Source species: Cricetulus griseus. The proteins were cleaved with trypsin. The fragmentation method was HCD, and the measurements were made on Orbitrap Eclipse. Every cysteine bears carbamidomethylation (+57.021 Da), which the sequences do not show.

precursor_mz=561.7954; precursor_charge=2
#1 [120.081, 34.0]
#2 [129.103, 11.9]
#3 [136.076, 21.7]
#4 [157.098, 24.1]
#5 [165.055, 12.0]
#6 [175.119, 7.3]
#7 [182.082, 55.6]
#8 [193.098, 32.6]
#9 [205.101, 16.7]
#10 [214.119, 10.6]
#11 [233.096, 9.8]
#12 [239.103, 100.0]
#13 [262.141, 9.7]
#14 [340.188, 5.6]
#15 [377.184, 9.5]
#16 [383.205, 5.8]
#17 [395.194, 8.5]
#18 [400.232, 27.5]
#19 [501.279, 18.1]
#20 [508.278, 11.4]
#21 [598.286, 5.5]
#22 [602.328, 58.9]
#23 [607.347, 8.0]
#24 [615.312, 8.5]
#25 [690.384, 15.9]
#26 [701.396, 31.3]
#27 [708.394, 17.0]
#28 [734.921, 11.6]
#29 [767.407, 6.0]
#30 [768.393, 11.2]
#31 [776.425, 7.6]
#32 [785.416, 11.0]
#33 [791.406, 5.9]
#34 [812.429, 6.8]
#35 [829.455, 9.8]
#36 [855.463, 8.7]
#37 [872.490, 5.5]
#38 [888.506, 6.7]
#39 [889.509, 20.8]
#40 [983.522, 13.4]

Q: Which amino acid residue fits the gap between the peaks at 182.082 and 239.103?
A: The interval measures 57.021 and matches glycine (G), residue mass 57.021.

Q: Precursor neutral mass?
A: 1121.576 Da, the result of (m/z minus 1.00728) times 2.

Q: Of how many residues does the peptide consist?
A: Residues: 11.

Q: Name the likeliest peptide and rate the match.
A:
  VNNSSLIGVGY [near certain]

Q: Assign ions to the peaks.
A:
- GV-CO internal, 129.103
- immonium Y, 136.076
- GV internal, 157.098
- y1, 182.082
- b2, 214.119
- y2, 239.103
- y4-H2O, 377.184
- y4, 395.194
- y5, 508.278
- b6-NH3, 598.286
- b6, 615.312
- y7-H2O, 690.384
- y7, 708.394
- b8-H2O, 767.407
- b8-NH3, 768.393
- b8, 785.416